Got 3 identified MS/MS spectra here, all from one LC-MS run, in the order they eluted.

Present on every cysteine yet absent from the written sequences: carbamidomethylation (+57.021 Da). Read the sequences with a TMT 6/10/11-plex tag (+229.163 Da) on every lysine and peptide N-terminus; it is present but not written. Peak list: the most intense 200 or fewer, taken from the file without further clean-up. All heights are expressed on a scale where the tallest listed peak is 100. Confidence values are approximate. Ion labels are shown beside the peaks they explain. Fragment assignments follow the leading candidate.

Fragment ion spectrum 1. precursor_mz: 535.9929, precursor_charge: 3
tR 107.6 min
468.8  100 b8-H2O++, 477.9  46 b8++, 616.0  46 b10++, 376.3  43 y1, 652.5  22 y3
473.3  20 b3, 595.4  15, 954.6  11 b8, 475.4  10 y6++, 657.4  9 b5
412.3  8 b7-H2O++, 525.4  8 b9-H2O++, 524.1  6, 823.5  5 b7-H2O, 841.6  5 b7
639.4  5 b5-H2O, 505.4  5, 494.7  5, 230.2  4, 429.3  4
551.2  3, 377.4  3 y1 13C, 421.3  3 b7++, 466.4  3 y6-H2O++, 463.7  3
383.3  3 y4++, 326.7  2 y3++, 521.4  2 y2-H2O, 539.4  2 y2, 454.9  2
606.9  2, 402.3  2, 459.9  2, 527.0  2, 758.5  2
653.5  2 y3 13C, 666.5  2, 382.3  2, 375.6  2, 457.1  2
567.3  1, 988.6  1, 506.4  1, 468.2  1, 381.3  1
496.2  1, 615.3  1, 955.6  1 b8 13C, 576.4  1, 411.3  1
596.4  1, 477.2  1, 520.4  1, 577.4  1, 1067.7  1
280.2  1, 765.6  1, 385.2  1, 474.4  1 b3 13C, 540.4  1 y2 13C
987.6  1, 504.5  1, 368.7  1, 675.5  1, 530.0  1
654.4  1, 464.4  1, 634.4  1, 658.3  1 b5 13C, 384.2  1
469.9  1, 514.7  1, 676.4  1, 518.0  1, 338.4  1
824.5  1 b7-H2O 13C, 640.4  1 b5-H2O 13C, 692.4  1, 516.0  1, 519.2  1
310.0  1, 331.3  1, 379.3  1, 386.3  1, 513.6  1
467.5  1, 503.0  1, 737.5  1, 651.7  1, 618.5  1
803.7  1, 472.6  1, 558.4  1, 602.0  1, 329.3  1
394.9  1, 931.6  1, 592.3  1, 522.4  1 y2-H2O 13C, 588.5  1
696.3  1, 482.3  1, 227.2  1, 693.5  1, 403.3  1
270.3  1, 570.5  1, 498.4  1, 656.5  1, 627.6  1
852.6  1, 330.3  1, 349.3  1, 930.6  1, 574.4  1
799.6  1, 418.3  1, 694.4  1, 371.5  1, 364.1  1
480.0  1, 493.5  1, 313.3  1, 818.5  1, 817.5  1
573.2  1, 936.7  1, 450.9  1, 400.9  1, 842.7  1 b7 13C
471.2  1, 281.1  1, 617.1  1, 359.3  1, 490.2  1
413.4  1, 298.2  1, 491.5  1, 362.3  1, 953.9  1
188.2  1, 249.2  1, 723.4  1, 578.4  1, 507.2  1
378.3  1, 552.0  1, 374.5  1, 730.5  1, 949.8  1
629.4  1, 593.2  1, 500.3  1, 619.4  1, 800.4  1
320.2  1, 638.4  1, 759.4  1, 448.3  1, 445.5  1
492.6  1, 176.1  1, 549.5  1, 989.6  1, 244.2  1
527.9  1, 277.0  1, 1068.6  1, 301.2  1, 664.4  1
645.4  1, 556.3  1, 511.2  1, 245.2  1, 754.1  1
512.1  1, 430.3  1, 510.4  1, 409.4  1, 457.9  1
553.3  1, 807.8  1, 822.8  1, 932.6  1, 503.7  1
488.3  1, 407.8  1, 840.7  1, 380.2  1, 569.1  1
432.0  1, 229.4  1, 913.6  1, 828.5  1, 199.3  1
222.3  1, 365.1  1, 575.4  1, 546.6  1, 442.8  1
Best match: TAAPSPSLLYK - near certain, 99%
Precursor error: +1.6 ppm | Matched intensity: 74% | Bond coverage: 6 of 10

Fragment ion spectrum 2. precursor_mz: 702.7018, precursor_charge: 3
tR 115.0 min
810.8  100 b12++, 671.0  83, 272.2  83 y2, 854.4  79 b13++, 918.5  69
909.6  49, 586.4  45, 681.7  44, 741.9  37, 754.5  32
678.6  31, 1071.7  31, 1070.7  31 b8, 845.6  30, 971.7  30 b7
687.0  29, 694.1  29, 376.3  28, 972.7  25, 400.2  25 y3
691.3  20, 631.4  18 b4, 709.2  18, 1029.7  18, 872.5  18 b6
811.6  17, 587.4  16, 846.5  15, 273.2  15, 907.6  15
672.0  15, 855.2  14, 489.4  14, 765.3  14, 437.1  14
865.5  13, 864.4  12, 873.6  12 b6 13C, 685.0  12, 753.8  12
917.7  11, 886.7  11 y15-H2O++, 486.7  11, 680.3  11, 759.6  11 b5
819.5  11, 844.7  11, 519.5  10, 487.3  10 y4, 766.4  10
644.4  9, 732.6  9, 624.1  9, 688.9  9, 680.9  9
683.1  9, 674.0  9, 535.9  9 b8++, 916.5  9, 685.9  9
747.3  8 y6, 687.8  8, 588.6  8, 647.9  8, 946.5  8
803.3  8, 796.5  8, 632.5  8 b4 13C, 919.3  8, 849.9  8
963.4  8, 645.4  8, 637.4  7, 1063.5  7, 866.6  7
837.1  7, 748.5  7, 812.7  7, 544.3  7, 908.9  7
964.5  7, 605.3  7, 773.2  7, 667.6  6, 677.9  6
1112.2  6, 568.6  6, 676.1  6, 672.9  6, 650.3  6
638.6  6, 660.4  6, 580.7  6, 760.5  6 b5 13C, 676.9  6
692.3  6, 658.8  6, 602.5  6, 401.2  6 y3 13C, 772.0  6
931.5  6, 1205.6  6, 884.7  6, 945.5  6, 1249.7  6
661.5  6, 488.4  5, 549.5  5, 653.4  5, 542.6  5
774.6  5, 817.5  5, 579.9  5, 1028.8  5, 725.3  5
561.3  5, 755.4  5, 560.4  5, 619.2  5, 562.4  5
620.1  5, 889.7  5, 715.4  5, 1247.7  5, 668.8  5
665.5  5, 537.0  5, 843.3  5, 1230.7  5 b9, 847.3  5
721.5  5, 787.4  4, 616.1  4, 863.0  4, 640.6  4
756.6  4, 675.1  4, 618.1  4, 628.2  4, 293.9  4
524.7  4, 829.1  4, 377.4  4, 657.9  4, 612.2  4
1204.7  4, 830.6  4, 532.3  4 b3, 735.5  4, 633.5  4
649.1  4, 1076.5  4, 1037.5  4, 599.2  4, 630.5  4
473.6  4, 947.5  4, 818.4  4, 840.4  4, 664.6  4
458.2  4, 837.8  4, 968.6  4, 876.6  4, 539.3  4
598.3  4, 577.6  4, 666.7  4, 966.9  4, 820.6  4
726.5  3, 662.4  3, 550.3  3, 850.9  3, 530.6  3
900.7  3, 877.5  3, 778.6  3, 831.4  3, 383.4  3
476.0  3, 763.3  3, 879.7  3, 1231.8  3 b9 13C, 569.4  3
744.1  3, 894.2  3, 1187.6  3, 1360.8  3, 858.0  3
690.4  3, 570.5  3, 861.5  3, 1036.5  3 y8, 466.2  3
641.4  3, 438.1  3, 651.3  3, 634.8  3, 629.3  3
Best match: SNTVQIVVCEM(+15.99)LSQPR - near certain, 99%
Precursor error: +1.1 ppm | Matched intensity: 23% | Bond coverage: 11 of 15

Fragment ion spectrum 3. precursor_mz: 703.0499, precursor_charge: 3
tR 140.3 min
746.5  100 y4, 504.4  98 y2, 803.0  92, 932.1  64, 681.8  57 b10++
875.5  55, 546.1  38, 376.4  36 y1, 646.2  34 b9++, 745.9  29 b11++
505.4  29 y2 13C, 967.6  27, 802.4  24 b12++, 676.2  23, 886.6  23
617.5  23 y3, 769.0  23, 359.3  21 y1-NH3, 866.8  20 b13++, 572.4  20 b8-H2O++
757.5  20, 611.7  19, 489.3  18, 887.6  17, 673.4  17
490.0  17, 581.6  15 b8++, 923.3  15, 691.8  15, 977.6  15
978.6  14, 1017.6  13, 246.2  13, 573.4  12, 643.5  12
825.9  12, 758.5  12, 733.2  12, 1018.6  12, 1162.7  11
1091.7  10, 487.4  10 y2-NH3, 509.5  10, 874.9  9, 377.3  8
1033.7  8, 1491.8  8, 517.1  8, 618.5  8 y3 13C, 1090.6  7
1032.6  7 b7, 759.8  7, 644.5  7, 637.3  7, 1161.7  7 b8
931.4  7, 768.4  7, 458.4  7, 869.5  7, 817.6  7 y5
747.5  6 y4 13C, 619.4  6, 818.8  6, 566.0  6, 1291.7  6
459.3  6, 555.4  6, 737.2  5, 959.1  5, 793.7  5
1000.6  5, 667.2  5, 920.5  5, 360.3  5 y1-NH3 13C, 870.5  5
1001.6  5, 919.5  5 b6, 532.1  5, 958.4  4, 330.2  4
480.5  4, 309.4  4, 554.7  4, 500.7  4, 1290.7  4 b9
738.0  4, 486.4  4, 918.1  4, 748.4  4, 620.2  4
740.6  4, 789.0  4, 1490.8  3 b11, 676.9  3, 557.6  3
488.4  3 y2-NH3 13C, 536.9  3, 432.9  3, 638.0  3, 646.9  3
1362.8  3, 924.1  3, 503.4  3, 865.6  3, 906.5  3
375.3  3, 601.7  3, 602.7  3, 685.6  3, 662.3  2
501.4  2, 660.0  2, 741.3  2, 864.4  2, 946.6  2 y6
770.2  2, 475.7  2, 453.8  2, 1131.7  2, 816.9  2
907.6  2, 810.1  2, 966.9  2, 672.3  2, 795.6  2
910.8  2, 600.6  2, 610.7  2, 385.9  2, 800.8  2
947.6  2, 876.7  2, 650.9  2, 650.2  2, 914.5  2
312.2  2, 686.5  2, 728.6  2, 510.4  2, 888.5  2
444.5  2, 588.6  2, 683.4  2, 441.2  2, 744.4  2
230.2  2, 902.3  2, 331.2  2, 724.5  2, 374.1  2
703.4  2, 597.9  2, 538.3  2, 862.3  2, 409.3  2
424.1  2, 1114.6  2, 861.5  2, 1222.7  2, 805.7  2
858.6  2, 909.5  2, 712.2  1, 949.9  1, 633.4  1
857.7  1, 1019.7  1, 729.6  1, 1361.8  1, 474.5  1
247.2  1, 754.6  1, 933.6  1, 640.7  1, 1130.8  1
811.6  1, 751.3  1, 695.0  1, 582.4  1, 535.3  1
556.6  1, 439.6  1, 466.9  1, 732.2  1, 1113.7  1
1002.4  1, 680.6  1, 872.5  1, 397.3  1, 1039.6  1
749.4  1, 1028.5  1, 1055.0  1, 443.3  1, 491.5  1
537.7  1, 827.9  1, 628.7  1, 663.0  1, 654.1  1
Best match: FLEEGNLEEAEIQK - near certain, 99%
Precursor error: +1.3 ppm | Matched intensity: 35% | Bond coverage: 8 of 13

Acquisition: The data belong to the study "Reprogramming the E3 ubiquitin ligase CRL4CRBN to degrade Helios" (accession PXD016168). This sample is of Homo sapiens origin. The study develops small-molecule molecular glues that reprogram the CRL4-CRBN E3 ligase to degrade the Treg transcription factor Helios. Global proteomics in Jurkat cells treated with DMSO (triplicate) or 1 µM of compound ALV1 or ALV2 for 4 hours assesses degradation selectivity, with all conditions multiplexed in one TMT 11-plex pool analysed as 24 fractions. Sample conditions: run type: fraction series; strain: Jurkat; material: cells; health: T-cell acute lymphoblastic leukemia cell line; time: 4 hours; tmt channels: vehicle (DMSO) x3, ALV1 1 µM, ALV2 1 µM; fraction: 12. Proteins were subjected to digestion with trypsin. Fragmentation was carried out by CID, with Orbitrap Fusion Lumos as the instrument. Fragment m/z values are accurate only to about 0.5.